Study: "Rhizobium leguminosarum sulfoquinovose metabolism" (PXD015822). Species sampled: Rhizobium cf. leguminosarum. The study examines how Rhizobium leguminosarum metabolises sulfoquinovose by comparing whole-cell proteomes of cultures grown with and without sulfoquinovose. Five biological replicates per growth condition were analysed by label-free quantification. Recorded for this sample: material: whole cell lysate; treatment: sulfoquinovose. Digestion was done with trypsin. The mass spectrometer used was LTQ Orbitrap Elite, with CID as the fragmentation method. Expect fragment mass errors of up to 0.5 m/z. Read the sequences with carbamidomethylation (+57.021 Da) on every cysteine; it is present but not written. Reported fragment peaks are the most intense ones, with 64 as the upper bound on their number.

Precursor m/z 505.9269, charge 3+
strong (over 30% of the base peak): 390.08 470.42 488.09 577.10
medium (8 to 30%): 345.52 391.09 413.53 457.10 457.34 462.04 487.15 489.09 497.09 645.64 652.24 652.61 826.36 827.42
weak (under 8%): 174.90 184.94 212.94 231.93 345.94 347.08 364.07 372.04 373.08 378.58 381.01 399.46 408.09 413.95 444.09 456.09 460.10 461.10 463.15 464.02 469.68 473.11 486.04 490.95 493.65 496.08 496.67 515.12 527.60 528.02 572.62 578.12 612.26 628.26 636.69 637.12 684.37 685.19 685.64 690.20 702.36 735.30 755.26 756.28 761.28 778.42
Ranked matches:
1. IVDKDIAALDDDGR | almost certain
PTMs: none
Theoretical neutral mass: 1514.7577 Da
Mass error: +0.8 ppm
Intensity explained: 44%
Bonds covered: 9 of 13
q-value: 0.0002
Protein match: phosphoserine transaminase (HLI17_03700, A0A7Y2R134)
Residues: 313-326
Observed mass: 1514.759 Da
Stretches of unproven order: I1-V2, D3-K4, G13-R14
Identified fragments: 231.93 = y2; 345.52 = y6²⁺; 381.01 = y7²⁺; 413.53 = b8²⁺; 444.09 = y4-H2O; 456.09 = b4; 462.04 = y4; 463.15 = y4 13C; 470.42 = b9²⁺; 473.11 = y9²⁺; 577.10 = y5; 578.12 = y5 13C; 652.24 = y12²⁺; 684.37 = b6; 690.20 = y6; 755.26 = b7; 756.28 = b7 13C; 761.28 = y7; 826.36 = b8; 827.42 = b8 13C